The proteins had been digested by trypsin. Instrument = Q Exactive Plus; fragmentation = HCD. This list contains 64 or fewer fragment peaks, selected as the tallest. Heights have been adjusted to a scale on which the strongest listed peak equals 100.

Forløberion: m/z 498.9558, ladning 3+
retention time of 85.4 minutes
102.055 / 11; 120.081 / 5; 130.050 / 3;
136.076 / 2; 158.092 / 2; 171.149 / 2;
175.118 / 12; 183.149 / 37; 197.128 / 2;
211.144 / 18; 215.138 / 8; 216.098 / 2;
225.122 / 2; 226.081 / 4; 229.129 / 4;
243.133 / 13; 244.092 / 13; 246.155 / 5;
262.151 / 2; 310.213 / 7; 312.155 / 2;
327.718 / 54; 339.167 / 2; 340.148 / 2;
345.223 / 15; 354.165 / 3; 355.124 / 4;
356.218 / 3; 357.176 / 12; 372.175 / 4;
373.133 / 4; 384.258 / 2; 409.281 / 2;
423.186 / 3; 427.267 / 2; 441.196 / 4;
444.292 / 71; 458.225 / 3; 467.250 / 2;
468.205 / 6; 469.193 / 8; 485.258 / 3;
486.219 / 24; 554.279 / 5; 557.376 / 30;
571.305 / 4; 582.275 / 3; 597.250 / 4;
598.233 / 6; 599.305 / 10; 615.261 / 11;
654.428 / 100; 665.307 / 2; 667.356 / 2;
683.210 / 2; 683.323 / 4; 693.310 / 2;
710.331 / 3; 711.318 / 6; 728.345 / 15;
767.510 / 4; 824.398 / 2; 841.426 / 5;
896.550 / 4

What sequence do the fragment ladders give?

Given a precursor m/z of 498.9558 and a charge of 3+, the neutral mass equals 1493.846 Da.

The y-ion series, read from the C-terminus, with a start of 19.018 (water plus a proton):
y1 175.118: +156.100 = R
y2 246.155: +71.037 = A
y3 345.223: +99.068 = V
y4 444.292: +99.069 = V
y5 557.376: +113.084 = L/I
y6 654.428: +97.052 = P
y7 767.510: +113.082 = L/I
y8 896.550: +129.040 = E
Step from the last y ion to MH+: 598.30 = a gap, not read here

Reading the b ions from the N-terminus, with a proton (1.007) as the start:
b2 243.133: +242.126 = a gap that fits E + L/I, or K + N (order open)
b3 357.176: +114.043 = N
b4 486.219: +129.043 = E
b5 599.305: +113.086 = L/I
b6 728.345: +129.040 = E
b7 841.426: +113.081 = L/I

From these steps alone: <242.126>NELELPLVVAR. I and L are not distinguished.

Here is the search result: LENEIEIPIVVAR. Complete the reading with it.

242.126 = LE (calculated 242.127)
The peptide's calculated mass is 1493.845 Da.

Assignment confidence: 99%
Ions assigned:
y1 +R: 175.118
y2 +A: 246.155
y3 +V: 345.223
y4 +V: 444.292
y5 +I: 557.376
y6 +P: 654.428
y6^2: 327.718
y7 +I: 767.510
y7^2: 384.258
y8 +E: 896.550
b2 +LE: 243.133
b3 +N: 357.176
b4 +E: 486.219
b5 +I: 599.305
b6 +E: 728.345
b7 +I: 841.426
y1-NH3: 158.092
y2-NH3: 229.129
y4-NH3: 427.267
b2-H2O: 225.122
b3-H2O: 339.167
b3-NH3: 340.148
b4-H2O: 468.205
b4-NH3: 469.193
b5-NH3: 582.275
b6-H2O: 710.331
b6-NH3: 711.318
b7-NH3: 824.398
a2: 215.138
a4: 458.225
a5: 571.305
internal-IP-CO: 183.149
internal-IP: 211.144
internal-EN-CO: 216.098
internal-EN-H2O: 226.081
internal-EN: 244.092
internal-PIV: 310.213
internal-EIE-H2O: 354.165
internal-ENE-H2O: 355.124
internal-IEI: 356.218
internal-EIE: 372.175
internal-ENE: 373.133
internal-PIVV: 409.281
internal-EIEI: 485.258
imm E: 102.055